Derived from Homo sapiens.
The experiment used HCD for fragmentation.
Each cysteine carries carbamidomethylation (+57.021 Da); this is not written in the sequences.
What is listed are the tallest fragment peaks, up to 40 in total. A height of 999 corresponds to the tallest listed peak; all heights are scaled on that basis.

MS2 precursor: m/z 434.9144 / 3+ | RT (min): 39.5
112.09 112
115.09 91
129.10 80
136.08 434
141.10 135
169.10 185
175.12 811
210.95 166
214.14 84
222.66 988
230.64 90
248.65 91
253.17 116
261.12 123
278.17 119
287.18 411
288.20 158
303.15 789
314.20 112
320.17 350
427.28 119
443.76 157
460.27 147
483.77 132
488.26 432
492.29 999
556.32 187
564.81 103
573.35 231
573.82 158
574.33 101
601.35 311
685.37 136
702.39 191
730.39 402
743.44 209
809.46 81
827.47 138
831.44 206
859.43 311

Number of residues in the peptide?
Residue count: 10.

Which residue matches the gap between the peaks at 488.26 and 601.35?
For a gap of 113.09, the match is leucine or isoleucine (L/I), with residue mass 113.08.

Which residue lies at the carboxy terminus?
Arginine, symbol R.

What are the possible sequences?
* YRPALEELRR (prob. 0.99)

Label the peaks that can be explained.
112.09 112 Imm-R-NH3
115.09 91 unassigned
129.10 80 unassigned
136.08 434 Imm-Y
141.10 135 internal-PA-CO
169.10 185 internal-PA
175.12 811 y1
210.95 166 unassigned
214.14 84 y3-NH3++
222.66 988 y3++
230.64 90 unassigned
248.65 91 unassigned
253.17 116 unassigned
261.12 123 unassigned
278.17 119 y4-H2O++
287.18 411 y4++
288.20 158 unassigned
303.15 789 b2-NH3
314.20 112 y2-NH3
320.17 350 b2
427.28 119 y3-NH3
443.76 157 y7++
460.27 147 a4
483.77 132 y8-NH3++
488.26 432 b4
492.29 999 y8++
556.32 187 y4-NH3
564.81 103 b9++
573.35 231 y4
573.82 158 unassigned
574.33 101 unassigned
601.35 311 b5
685.37 136 y5-NH3
702.39 191 y5
730.39 402 b6
743.44 209 unassigned
809.46 81 unassigned
827.47 138 unassigned
831.44 206 a7
859.43 311 b7